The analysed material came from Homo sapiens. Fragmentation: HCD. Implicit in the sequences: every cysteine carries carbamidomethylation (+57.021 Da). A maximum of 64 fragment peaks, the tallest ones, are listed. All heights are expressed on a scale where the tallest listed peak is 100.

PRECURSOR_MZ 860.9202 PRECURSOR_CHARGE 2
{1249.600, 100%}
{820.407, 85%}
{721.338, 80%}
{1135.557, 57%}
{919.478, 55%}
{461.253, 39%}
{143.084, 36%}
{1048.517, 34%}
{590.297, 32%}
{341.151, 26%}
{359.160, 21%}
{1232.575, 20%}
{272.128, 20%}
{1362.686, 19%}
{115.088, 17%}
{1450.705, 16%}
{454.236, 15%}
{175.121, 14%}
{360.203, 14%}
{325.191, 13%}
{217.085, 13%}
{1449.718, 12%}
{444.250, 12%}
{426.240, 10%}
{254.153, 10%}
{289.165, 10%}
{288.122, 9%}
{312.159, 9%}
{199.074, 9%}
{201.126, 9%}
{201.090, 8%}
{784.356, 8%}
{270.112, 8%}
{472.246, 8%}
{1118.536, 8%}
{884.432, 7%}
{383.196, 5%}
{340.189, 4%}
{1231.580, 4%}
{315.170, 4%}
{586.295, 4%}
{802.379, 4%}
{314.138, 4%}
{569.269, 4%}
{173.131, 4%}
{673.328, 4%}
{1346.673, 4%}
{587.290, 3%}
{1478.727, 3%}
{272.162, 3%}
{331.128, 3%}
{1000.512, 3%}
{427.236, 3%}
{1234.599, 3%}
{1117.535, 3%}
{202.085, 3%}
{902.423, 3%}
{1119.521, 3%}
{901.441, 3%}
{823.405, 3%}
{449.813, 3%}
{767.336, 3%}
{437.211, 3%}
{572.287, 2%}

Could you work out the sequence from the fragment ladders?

The 2+ precursor at m/z 860.9202 corresponds to a neutral mass of 1719.826 Da.

y ladder from the C-terminus, baseline water + proton = 19.018:
y1 175.121: +156.103 = R
y2 289.165: +114.044 = N
y3 360.203: +71.038 = A
y4 461.253: +101.050 = T
y5 590.297: +129.044 = E
y6 721.338: +131.041 = M
y7 820.407: +99.069 = V
y8 919.478: +99.071 = V
y9 1048.517: +129.039 = E
y10 1135.557: +87.040 = S
y11 1249.600: +114.043 = N
y12 1362.686: +113.086 = L/I
y13 1449.718: +87.032 = S
Taking the last y ion from MH+ leaves 271.12 = a gap that could be D + R

Take a proton (1.007) as the start and read the b series from the N-terminus:
b2 143.084: +142.077 = tentatively A + A
b3 272.128: +129.044 = E
b4 359.160: +87.032 = S
b5 472.246: +113.086 = L/I
b6 586.295: +114.049 = N
b7 673.328: +87.033 = S
b9 901.441: +228.113 = a gap that could be D + L/I, or E + V, or M + P
b10 1000.512: +99.071 = V

What the steps support is (142.077 Da)ESLNSEVVMETANR; they leave the rest open. Any L could be I.

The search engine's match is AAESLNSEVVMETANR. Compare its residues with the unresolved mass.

The gap of 142.077 is AA, calculated 142.074.
Its calculated mass is 1719.810 Da, and the precursor gives 1719.826.

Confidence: high
Fragment assignments: 115.088 -> a2 | 143.084 -> b2 | 173.131 -> SL-CO internal | 175.121 -> y1 | 199.074 -> ES-H2O internal | 201.090 -> AE internal | 201.126 -> SL internal | 202.085 -> NS internal | 217.085 -> ES internal | 270.112 -> AES-H2O internal | 272.128 -> b3 | 288.122 -> AES internal | 289.165 -> y2 | 315.170 -> SLN internal | 331.128 -> NSE internal | 341.151 -> b4-H2O | 359.160 -> b4 | 360.203 -> y3 | 444.250 -> a5 | 454.236 -> b5-H2O | 461.253 -> y4 | 472.246 -> b5 | 569.269 -> b6-NH3 | 572.287 -> y5-H2O | 586.295 -> b6 | 590.297 -> y5 | 673.328 -> b7 | 721.338 -> y6 | 784.356 -> b8-H2O | 820.407 -> y7 | 901.441 -> b9 | 919.478 -> y8 | 1000.512 -> b10 | 1048.517 -> y9 | 1117.535 -> y10-H2O | 1118.536 -> y10-NH3 | 1135.557 -> y10 | 1231.580 -> y11-H2O | 1232.575 -> y11-NH3 | 1249.600 -> y11 | 1362.686 -> y12 | 1449.718 -> y13